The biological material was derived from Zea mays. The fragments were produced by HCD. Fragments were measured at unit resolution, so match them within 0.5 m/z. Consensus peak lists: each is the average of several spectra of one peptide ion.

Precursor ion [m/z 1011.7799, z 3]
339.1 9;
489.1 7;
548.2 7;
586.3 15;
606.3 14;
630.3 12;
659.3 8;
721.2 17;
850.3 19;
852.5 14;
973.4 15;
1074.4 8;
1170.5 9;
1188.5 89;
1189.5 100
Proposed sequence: LGLSIDEDEPVEAEAEM(+15.99)PQ(+0.98)LEDDAGESK (60%)
Explained peaks: y6 = 606.3, y7 = 721.2, y8 = 850.3, y11 = 1189.5, y10-H2O = 1074.4